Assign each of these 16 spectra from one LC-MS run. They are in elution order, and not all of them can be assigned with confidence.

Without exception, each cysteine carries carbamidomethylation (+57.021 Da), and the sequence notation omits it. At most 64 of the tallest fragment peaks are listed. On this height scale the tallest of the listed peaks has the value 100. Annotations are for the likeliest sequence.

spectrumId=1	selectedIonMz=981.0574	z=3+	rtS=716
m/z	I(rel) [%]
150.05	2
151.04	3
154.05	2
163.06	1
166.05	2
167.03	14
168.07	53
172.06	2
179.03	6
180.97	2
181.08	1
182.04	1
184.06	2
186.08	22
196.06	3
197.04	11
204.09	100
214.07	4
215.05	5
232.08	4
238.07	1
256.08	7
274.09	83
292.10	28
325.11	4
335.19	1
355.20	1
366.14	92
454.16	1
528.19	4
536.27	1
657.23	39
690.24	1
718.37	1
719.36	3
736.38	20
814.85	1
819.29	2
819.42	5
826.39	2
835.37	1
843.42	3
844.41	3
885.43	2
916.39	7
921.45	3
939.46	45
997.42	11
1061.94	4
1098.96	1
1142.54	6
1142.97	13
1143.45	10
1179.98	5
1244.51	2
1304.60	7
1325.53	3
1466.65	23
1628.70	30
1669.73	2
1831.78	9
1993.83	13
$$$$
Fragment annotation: y_3 (335.19); y_5 (536.27); HexNAc-2H2O (168.07); HexNAc-H2O (186.08); HexNAc (204.09); NeuAc-H2O (274.09); NeuAc (292.10); HexHexNAc (366.14); Hex2HexNAc (528.19); HexHexNAcNeuAc (657.23); Y0 (736.38); Y5²⁺ (814.85); Y1 (939.46); Y2 (1142.54); Y3 (1304.60); Y4 (1466.65); Y5 (1628.70)
Best hit: LSSN(HexNAc4Hex5NeuAc2)STK
Conf.: high
Chemical formula: C113H189N15O74
Measured neutral mass: 2940.150 Da

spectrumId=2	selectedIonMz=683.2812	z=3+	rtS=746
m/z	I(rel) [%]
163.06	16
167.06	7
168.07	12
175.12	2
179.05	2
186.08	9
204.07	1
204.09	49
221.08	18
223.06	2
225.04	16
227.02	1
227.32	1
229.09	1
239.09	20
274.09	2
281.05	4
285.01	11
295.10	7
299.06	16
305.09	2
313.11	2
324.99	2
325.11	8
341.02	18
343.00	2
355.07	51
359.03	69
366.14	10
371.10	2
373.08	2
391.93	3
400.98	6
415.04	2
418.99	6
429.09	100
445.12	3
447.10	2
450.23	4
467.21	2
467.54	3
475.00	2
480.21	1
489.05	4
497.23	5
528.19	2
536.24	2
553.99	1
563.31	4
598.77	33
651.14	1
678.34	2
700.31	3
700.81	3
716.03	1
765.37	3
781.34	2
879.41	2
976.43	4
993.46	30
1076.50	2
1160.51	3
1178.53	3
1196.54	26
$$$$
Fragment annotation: y_1 (175.12); y_4 (450.23); y_5 (563.31); y_6 (678.34); y_7 (765.37); y_8 (879.41); b_2 (229.09); HexNAc-2H2O (168.07); HexNAc-H2O (186.08); HexNAc (204.09); HexHexNAc (366.14); Y2³⁺ (467.21); Y0²⁺ (497.23); Hex2HexNAc (528.19); Y1²⁺ (598.77); Y2²⁺ (700.31); Y3²⁺ (781.34); Y0 (993.46); Y1 (1196.54); Y2³⁺ M+1 (467.54); Y2²⁺ M+1 (700.81)
Best hit: N(HexNAc2Hex4)NSDISSTR
Conf.: high
Chemical formula: C77H130N16O48
Measured neutral mass: 2046.822 Da

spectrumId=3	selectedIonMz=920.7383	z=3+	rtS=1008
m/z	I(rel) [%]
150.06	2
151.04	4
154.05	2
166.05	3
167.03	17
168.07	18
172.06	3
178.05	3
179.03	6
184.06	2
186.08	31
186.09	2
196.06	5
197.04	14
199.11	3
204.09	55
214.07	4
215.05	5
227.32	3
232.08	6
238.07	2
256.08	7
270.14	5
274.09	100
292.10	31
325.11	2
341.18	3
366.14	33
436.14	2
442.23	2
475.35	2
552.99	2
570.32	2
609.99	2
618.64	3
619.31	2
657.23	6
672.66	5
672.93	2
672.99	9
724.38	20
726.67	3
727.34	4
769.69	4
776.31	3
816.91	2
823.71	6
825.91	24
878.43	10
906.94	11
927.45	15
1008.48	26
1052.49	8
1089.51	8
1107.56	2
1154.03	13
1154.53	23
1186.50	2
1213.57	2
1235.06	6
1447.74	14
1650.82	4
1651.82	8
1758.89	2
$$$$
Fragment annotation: y_8 (878.43); b_2 (199.11); b_3 (270.14); b_4 (341.18); b_5 (442.23); b_6 (570.32); b_9 (927.45); b_12-NH3 (1213.57); HexNAc-2H2O (168.07); HexNAc-H2O (186.08); HexNAc (204.09); NeuAc-H2O (274.09); NeuAc (292.10); HexHexNAc (366.14); HexHexNAcNeuAc (657.23); Y0²⁺ (724.38); Y1²⁺ (825.91); Y0 (1447.74); Y1 (1650.82); Y1 M+1 (1651.82)
Best hit: TPAATKPEMTTTAK and O-linked sugar of composition HexNAc2Hex2NeuAc2 (+1312.455 Da), position not fixed by the fragments
Conf.: high
Measured neutral mass: 2759.193 Da

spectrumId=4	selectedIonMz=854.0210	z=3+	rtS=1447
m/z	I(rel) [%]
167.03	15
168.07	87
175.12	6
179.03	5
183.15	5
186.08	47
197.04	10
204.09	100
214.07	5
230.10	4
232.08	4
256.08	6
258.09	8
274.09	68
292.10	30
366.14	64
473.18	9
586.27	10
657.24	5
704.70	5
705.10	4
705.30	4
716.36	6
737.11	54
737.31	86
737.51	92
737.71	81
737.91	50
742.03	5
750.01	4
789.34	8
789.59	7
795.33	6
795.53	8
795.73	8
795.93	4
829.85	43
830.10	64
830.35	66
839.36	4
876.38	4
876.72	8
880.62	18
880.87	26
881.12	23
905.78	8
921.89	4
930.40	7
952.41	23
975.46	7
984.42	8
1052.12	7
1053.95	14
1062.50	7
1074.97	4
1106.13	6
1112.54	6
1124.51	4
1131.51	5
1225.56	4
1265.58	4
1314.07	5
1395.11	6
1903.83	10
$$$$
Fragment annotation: none made
Best hit: no confident match
Measured neutral mass: 2559.041 Da

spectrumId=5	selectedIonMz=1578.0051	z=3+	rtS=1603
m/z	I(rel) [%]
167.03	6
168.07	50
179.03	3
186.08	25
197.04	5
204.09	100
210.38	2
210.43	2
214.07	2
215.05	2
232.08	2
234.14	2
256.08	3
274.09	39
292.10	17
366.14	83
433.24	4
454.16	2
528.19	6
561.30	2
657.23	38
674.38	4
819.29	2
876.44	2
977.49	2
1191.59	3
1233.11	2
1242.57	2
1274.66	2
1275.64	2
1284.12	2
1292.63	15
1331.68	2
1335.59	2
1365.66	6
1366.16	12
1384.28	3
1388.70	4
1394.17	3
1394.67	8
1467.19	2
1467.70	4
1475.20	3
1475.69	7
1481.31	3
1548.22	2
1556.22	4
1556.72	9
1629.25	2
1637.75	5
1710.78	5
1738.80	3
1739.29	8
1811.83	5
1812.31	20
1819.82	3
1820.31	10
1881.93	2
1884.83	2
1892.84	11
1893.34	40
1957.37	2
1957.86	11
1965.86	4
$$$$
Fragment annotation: y_2 (234.14); y_4 (433.24); y_5 (561.30); y_6 (674.38); y_8 (876.44); y_9 (977.49); y_12 (1274.66); y_13 (1331.68); y_14 (1388.70); y_18 (1881.93); HexNAc-2H2O (168.07); HexNAc-H2O (186.08); HexNAc (204.09); NeuAc-H2O (274.09); NeuAc (292.10); HexHexNAc (366.14); Hex2HexNAc (528.19); HexHexNAcNeuAc (657.23); Y1²⁺ (1292.63); Y1+Fuc²⁺ (1365.66); Y2²⁺ (1394.17); Y2+Fuc²⁺ (1467.19); Y3²⁺ (1475.20); Y4²⁺ (1556.22); Y1+Fuc²⁺ M+1 (1366.16); Y2²⁺ M+1 (1394.67); Y2+Fuc²⁺ M+1 (1467.70); Y3²⁺ M+1 (1475.69); Y4²⁺ M+1 (1556.72)
Best hit: NN(HexNAc4Hex5Fuc1NeuAc2)ATVHEQVGGPSLTSDLQAQSK
Conf.: high
Chemical formula: C188H307N37O103
Measured neutral mass: 4730.993 Da

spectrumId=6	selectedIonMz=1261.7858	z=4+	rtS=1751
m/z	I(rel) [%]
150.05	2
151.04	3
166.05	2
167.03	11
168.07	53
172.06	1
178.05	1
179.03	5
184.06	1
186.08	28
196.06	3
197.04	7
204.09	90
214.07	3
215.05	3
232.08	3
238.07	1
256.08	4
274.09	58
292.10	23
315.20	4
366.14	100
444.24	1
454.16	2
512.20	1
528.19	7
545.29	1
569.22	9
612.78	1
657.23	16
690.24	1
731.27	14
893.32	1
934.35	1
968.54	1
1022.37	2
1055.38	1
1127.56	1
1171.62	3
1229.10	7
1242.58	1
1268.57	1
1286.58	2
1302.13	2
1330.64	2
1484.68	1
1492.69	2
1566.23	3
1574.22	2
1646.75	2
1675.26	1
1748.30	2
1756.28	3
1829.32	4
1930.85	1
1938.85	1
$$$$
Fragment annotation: none made
Best hit: unassigned
Measured neutral mass: 5043.114 Da

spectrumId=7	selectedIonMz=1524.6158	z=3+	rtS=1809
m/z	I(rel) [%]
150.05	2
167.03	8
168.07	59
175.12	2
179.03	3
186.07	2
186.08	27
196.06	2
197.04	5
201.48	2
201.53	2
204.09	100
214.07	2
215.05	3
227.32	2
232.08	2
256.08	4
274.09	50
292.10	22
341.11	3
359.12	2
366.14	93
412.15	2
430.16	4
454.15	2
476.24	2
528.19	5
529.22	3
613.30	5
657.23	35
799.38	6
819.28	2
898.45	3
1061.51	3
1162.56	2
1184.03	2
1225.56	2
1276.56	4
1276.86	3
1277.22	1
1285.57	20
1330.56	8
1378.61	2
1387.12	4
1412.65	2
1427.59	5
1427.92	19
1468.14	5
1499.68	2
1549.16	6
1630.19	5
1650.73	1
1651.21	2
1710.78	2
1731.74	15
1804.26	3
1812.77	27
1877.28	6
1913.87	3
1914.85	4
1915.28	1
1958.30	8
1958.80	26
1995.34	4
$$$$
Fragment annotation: y_1 (175.12); y_4 (476.24); y_5 (613.30); y_6 (799.38); y_7 (898.45); y_8 (1061.51); y_9 (1162.56); y_11 (1412.65); y_12 (1499.68); y_14 (1710.78); b_3 (359.12); b_4 (430.16); b_5 (529.22); b_3-H2O (341.11); b_4-H2O (412.15); HexNAc-2H2O (168.07); HexNAc-H2O (186.08); HexNAc (204.09); NeuAc-H2O (274.09); NeuAc (292.10); HexHexNAc (366.14); Hex2HexNAc (528.19); HexHexNAcNeuAc (657.23); Y0²⁺ (1184.03); Y1²⁺ (1285.57); Y2²⁺ (1387.12); Y3²⁺ (1468.14); Y4²⁺ (1549.16); Y5²⁺ (1630.19)
Best hit: EDNAVQPN(HexNAc4Hex5NeuAc2)SSYTYVWHATER
Conf.: high
Chemical formula: C187H283N35O97
Measured neutral mass: 4570.826 Da

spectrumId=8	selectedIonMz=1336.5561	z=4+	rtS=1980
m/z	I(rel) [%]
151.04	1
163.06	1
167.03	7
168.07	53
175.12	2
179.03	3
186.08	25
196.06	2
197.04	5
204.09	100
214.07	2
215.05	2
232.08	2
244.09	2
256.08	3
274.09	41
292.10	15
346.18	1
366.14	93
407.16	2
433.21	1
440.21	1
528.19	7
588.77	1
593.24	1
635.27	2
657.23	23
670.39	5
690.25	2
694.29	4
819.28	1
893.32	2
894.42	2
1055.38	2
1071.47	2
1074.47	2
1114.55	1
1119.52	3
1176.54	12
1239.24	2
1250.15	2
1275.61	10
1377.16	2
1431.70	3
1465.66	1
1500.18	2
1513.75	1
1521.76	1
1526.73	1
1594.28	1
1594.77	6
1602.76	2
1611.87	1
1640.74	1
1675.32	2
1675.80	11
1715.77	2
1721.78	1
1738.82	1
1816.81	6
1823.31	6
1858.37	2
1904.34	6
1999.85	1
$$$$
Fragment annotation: none made
Best hit: not identified
Measured neutral mass: 5342.195 Da

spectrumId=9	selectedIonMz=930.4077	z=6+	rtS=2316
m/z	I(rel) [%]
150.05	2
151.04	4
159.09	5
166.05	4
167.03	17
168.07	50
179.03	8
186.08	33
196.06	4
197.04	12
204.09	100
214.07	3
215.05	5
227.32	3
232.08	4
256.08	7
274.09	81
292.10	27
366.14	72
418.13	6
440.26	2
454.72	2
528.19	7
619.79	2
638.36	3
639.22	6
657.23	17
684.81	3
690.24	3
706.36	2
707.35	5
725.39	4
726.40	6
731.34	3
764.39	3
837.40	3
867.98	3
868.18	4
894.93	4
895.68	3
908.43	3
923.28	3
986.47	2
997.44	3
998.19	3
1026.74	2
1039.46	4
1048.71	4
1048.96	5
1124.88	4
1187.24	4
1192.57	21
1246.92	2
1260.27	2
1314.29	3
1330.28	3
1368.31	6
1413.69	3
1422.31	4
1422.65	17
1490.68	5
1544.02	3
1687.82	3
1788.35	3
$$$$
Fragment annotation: none made
Best hit: none found
Measured neutral mass: 5576.403 Da

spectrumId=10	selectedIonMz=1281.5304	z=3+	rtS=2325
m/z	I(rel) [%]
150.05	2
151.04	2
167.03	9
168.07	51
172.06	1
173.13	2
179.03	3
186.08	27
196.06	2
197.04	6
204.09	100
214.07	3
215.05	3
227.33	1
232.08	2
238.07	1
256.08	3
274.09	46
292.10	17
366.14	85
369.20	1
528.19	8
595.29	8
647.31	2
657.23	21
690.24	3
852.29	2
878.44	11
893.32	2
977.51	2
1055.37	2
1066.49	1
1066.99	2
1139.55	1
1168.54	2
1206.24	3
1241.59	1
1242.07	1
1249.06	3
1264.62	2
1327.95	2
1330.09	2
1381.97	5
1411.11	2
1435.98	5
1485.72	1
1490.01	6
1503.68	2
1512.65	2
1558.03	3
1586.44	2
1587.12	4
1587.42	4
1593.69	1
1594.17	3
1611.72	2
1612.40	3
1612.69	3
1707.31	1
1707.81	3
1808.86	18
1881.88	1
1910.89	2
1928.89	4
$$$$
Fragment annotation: none made
Best hit: unknown
Measured neutral mass: 3841.569 Da

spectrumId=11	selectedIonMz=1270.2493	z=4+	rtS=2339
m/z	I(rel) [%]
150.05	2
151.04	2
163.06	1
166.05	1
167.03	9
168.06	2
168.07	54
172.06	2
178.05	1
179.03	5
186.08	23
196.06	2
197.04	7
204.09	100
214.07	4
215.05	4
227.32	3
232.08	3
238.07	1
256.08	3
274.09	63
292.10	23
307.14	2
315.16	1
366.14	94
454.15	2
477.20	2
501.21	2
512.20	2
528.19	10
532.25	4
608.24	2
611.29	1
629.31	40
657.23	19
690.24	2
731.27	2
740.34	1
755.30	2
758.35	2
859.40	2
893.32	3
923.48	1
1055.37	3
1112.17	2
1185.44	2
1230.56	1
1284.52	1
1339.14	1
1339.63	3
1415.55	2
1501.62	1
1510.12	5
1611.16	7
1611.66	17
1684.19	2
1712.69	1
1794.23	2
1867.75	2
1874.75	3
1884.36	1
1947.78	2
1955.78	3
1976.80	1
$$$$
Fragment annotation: y_2 (307.14); y_4 (532.25); y_5 (629.31); y_5²⁺ (315.16); y_6 (758.35); y_7 (859.40); b_4 (477.20); b_5 (608.24); b_6 (755.30); b_10 (1185.44); b_11 (1284.52); b_12 (1415.55); y_6-H2O (740.34); HexNAc-2H2O (168.07); HexNAc-H2O (186.08); HexNAc (204.09); NeuAc-H2O (274.09); NeuAc (292.10); HexHexNAc (366.14); HexHexNAcFuc (512.20); Hex2HexNAc (528.19); HexHexNAcNeuAc (657.23); Y1²⁺ (1611.16); Y1+Fuc²⁺ (1684.19); Y2²⁺ (1712.69); Y4²⁺ (1874.75); Y1²⁺ M+1 (1611.66)
Best hit: SPYEMFGDEEVMCLNGN(HexNAc4Hex5Fuc1NeuAc1)WTEPPQCK
Conf.: high
Chemical formula: C208H317N37O101S4
Measured neutral mass: 5076.968 Da

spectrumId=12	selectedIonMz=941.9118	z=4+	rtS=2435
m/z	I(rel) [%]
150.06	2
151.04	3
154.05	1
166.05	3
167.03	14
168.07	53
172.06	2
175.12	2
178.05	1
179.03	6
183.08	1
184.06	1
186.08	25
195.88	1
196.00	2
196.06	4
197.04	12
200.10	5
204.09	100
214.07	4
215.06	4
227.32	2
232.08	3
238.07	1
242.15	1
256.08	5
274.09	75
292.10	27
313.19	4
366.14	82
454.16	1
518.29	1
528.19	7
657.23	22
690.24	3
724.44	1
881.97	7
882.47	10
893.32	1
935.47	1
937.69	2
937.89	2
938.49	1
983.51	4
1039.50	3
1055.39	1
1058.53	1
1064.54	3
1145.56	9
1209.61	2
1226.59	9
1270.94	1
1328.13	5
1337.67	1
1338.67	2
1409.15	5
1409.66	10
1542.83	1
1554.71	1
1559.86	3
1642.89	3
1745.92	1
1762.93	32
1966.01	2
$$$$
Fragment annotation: y_1 (175.12); y_4 (518.29); b_2 (200.10); b_3 (313.19); b_7 (724.44); b_2-NH3 (183.08); HexNAc-2H2O (168.07); HexNAc-H2O (186.08); HexNAc (204.09); NeuAc-H2O (274.09); NeuAc (292.10); HexHexNAc (366.14); Hex2HexNAc (528.19); HexHexNAcNeuAc (657.23); Y1²⁺ (881.97); Y2²⁺ (983.51); Y3²⁺ (1064.54); Y4²⁺ (1145.56); Y5²⁺ (1226.59); Y0 (1559.86); Y1 (1762.93); Y2 (1966.01); internal-QL (242.15); Y1²⁺ M+1 (882.47)
Best hit: AQLLQGLGFN(HexNAc4Hex5NeuAc2)LTER
Conf.: high
Chemical formula: C153H250N26O82
Measured neutral mass: 3763.618 Da

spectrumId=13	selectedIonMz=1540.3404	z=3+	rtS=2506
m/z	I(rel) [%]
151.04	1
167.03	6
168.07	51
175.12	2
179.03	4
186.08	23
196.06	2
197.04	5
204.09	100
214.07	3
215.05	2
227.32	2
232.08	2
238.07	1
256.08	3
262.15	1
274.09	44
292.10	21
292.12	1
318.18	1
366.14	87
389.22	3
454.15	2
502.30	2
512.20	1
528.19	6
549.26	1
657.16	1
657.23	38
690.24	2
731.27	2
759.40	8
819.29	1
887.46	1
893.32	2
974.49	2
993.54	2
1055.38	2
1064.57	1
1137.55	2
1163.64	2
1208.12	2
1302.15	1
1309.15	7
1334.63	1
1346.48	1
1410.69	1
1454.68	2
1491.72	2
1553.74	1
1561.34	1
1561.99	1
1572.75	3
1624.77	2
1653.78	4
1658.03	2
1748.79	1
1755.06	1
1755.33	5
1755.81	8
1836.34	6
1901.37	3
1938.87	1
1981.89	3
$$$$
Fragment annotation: y_1 (175.12); y_2 (262.15); y_5 (549.26); y_7 (759.40); y_8 (887.46); y_9 (974.49); y_10 (1137.55); b_3 (318.18); b_4 (389.22); b_5 (502.30); b_9 (993.54); b_10 (1064.57); b_11 (1163.64); HexNAc-2H2O (168.07); HexNAc-H2O (186.08); HexNAc (204.09); NeuAc-H2O (274.09); NeuAc (292.10); HexHexNAc (366.14); Hex2HexNAc (528.19); HexHexNAcNeuAc (657.23); Y1²⁺ (1309.15); Y2²⁺ (1410.69); Y3²⁺ (1491.72); Y4²⁺ (1572.75); Y5²⁺ (1653.78)
Best hit: GFLALYQTVAVNYSQPISEASR, glycosylated (about 2205 Da of glycan, composition uncertain)
Conf.: high
Measured neutral mass: 4617.999 Da

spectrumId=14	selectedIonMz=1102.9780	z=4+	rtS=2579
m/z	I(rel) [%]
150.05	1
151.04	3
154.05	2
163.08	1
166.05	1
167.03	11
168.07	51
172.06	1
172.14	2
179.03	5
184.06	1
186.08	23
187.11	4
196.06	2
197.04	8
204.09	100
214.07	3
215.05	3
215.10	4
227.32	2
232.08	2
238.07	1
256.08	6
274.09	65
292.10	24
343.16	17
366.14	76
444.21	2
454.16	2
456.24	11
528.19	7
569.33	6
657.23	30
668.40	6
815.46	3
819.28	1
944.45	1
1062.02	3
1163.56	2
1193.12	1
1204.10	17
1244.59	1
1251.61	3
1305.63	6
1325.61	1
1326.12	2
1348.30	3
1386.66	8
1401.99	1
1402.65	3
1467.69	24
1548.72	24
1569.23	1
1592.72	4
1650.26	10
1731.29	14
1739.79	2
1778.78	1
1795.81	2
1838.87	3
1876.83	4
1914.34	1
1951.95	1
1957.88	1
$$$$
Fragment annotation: y_10 (1163.56); b_2 (215.10); b_3 (343.16); b_4 (456.24); b_5 (569.33); b_6 (668.40); b_7 (815.46); a_2 (187.11); HexNAc-2H2O (168.07); HexNAc-H2O (186.08); HexNAc (204.09); NeuAc-H2O (274.09); NeuAc (292.10); HexHexNAc (366.14); Hex2HexNAc (528.19); HexHexNAcNeuAc (657.23); Y1²⁺ (1204.10); Y2²⁺ (1305.63); Y3²⁺ (1386.66); Y4²⁺ (1467.69); Y5²⁺ (1548.72)
Best hit: DVQIIVFPEDGIHGFN(HexNAc4Hex5NeuAc2)FTR
Conf.: high
Chemical formula: C186H286N32O90
Measured neutral mass: 4407.883 Da

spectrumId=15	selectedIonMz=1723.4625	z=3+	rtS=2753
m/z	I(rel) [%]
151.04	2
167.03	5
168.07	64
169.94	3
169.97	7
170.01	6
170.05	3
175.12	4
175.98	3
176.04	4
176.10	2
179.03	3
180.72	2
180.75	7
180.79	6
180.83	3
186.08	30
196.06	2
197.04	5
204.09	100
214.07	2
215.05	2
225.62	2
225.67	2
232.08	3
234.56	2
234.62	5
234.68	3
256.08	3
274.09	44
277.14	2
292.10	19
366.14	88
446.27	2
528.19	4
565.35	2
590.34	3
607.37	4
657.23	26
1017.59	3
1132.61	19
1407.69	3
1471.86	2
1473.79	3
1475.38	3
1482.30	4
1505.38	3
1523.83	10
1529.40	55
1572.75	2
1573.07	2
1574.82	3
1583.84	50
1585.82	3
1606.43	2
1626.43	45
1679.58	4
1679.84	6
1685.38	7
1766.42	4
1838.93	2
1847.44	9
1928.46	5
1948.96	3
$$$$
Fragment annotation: y_1 (175.12); y_4 (446.27); b_5 (607.37); b_9 (1017.59); b_10 (1132.61); b_13 (1471.86); b_5-NH3 (590.34); HexNAc-2H2O (168.07); HexNAc-H2O (186.08); HexNAc (204.09); NeuAc-H2O (274.09); NeuAc (292.10); HexHexNAc (366.14); Hex2HexNAc (528.19); HexHexNAcNeuAc (657.23); Y0²⁺ (1482.30); Y1²⁺ (1583.84); Y2²⁺ (1685.38); Y4²⁺ (1847.44); Y5²⁺ (1928.46)
Best hit: LSLHRPALEDLLLGSEAN(HexNAc4Hex5NeuAc2)LTCTLTGLR
Conf.: high
Chemical formula: C212H355N43O102S
Measured neutral mass: 5167.366 Da

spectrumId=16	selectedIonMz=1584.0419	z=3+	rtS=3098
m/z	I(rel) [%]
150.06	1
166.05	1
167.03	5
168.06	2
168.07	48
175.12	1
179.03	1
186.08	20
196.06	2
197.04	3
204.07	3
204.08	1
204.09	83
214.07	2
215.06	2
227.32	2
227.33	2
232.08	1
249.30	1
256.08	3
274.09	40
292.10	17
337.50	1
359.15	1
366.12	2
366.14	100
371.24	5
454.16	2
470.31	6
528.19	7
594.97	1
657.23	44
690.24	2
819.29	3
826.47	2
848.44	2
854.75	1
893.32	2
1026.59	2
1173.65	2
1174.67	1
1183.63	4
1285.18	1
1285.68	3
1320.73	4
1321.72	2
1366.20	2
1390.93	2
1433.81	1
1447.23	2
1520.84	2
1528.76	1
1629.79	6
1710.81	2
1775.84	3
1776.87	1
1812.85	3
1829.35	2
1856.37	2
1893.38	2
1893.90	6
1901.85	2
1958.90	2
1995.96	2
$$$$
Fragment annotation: y_1 (175.12); y_3 (371.24); y_4 (470.31); y_7 (826.47); y_9 (1026.59); y_10 (1173.65); y_11 (1320.73); y_12 (1433.81); y_13 (1520.84); HexNAc-2H2O (168.07); HexNAc-H2O (186.08); HexNAc (204.09); NeuAc-H2O (274.09); NeuAc (292.10); HexHexNAc (366.14); Hex2HexNAc (528.19); HexHexNAcNeuAc (657.23); Y1²⁺ (1183.63); Y2²⁺ (1285.18); Y3²⁺ (1366.20); Y4²⁺ (1447.23); Y2²⁺ M+1 (1285.68)
Best hit: VSNQTLSLFFTVLQDVPVR plus an N-glycan near 2587 Da; its composition is open
Conf.: high
Measured neutral mass: 4749.104 Da

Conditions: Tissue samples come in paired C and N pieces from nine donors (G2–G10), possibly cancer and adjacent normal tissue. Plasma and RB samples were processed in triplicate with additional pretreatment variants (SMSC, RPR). Recorded for this sample: material: plasma. The protease used was trypsin. The spectra were recorded with HCD fragmentation.